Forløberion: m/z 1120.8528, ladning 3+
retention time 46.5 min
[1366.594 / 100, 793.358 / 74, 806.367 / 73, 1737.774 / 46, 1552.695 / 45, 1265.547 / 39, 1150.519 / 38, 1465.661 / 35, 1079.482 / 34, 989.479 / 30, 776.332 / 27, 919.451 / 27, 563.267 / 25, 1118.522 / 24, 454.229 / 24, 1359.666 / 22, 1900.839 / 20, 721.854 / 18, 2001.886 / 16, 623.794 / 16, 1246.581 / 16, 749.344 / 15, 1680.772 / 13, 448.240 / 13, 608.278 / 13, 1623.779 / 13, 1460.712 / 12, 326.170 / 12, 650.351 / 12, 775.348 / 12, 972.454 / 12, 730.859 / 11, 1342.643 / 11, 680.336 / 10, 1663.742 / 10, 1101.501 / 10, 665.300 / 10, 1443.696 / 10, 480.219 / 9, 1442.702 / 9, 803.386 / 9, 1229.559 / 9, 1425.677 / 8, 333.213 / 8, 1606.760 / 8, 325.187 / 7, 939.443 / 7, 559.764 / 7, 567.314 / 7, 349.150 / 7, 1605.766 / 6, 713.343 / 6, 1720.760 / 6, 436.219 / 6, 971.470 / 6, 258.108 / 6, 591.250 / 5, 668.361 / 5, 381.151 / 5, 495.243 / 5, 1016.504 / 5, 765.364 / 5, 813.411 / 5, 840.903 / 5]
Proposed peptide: QDHVQGQPVEQLTYGQSVTDAC(+57.02)IGWDDSVK (confidence 99%)
Precursor error: +0.0 ppm | Precursor neutral mass: 3359.537 Da
Fragment assignments: 258.11: int. EQ; 325.19: int. QPV; 326.17: int. PVE; 333.21: y3; 349.15: int. YGQ; 381.15: b3; 448.24: y4; 454.23: int. QPVE; 480.22: b4; 495.24: b9^2+; 559.76: b10^2+; 563.27: y5; 567.31: int. PVEQL; 591.25: b5-NH3; 608.28: b5; 623.79: b11^2+; 665.30: b6; 668.36: int. PVEQLT; 680.34: b12^2+; 721.85: b13-H2O^2+; 730.86: b13^2+; 749.34: y6; 765.36: a7; 775.35: b7-H2O; 776.33: b7-NH3; 793.36: b7; 803.39: b14-H2O^2+; 806.37: y7; 840.90: b15^2+; 919.45: y8; 939.44: b17-H2O^2+; 971.47: b9-H2O; 972.45: b9-NH3; 989.48: b9; 1079.48: y9; 1101.50: b10-NH3; 1118.52: b10; 1150.52: y10; 1229.56: b11-NH3; 1246.58: b11; 1265.55: y11; 1342.64: b12-NH3; 1359.67: b12; 1366.59: y12; 1442.70: b13-H2O; 1443.70: b13-NH3; 1460.71: b13; 1465.66: y13; 1552.70: y14; 1605.77: b14-H2O; 1606.76: b14-NH3; 1623.78: b14; 1680.77: parent^2+; 1720.76: y16-NH3; 1737.77: y16; 1900.84: y17; 2001.89: y18

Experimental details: Sample source (organism): Cupriavidus necator H16. The sample: strain: H16 (DSM 428); genome: GCA_000009285.2; material: whole cells; setting: chemostat steady state; medium: minimal medium, ammonium limitation (fructose carbon source); dilution rate: 0.20 per hour. Digestion enzyme: trypsin. Spectra from Q Exactive HF, fragmentation method HCD.